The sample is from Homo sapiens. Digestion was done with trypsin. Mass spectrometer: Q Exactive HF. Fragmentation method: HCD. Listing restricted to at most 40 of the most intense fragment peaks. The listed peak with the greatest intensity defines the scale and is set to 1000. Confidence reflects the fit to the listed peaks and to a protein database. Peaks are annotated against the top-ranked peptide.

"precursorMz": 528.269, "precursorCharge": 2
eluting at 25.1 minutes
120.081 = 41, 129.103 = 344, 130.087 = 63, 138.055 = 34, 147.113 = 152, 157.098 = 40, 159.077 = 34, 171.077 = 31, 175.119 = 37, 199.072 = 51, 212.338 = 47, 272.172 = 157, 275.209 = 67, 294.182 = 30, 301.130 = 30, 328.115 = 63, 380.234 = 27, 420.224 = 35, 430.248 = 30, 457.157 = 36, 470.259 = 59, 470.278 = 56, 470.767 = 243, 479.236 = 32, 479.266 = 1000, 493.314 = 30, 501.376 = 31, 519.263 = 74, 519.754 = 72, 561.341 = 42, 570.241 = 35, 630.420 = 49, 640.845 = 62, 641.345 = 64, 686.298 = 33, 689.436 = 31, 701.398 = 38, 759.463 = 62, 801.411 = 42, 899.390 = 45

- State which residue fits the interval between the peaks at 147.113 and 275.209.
  Observed difference: 128.096. Matching residue: lysine (K). Residue mass: 128.095.

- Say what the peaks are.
  y1 at 147.113; y2 at 275.209; y4 at 493.314; y6 at 689.436; y1-H2O at 129.103; y1-NH3 at 130.087; parent-H2O^2 at 519.263; parent-NH3^2 at 519.754; immonium F at 120.081

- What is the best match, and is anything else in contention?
  QAS[Phospho]PVAFKK
How sure: 98%

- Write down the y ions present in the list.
  y1, y2, y4 and y6.

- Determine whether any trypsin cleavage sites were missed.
  1 skipped, after K8.